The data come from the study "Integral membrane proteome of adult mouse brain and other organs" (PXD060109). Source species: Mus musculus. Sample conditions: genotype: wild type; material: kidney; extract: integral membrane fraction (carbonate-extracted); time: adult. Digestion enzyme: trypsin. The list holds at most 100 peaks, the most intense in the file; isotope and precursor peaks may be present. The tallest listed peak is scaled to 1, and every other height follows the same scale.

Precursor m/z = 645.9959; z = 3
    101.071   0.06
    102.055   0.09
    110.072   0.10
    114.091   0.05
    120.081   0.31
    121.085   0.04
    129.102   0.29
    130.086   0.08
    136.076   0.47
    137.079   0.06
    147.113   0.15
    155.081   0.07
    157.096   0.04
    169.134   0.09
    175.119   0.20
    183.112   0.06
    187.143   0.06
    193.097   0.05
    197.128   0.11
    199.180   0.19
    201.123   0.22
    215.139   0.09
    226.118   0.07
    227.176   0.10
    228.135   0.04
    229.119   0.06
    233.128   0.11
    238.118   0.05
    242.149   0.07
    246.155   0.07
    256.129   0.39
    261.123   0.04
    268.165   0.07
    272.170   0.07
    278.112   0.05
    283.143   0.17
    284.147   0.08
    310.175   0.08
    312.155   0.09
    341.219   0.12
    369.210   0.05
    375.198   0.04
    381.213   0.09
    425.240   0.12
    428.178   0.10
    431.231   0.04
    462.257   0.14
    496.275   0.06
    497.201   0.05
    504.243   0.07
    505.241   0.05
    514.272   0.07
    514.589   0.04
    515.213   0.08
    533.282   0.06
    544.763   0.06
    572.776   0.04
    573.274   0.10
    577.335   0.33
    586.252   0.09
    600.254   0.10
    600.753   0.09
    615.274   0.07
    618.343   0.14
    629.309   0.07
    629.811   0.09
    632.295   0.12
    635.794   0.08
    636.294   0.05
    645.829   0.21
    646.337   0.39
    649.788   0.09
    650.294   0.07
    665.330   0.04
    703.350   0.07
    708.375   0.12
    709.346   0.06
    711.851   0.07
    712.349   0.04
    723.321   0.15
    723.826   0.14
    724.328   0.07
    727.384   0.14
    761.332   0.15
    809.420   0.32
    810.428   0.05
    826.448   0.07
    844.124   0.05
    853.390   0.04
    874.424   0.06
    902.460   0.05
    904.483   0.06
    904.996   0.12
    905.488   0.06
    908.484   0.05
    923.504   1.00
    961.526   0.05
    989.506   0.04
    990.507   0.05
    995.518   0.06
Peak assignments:
y1 +K 147.11
y2 +Y 310.18
y3 +A 381.21
y5 +PV 577.34
y6 +M 708.38
y7 +T 809.42
y8 +V 908.48
y9 +S 995.52
y14^2+ 711.85
b2 +EV 229.12
y1-H2O 129.10
y1-NH3 130.09
b3-H2O 312.16
b4-H2O 425.24
b5-H2O 496.28
a1 102.06
a2 201.12
int(APG) 226.12
int(PVA) 268.17
int(PGASD) 428.18
int(PVAY) 431.23
int(PGASDS) 515.21
imm. Y 136.08
imm. Y iso1 137.08
y14^2+ iso1 712.35
y7 iso1 810.43
Proposed sequence: EVTLAPGASDSVTMPVAYK (secure)
Modifications: none
Formula: C85H138N20O29S
Precursor mass error: -0.0 ppm
Share of listed intensity explained: 29%
Backbone bonds with an ion: 10 of 18
Organism: Mus musculus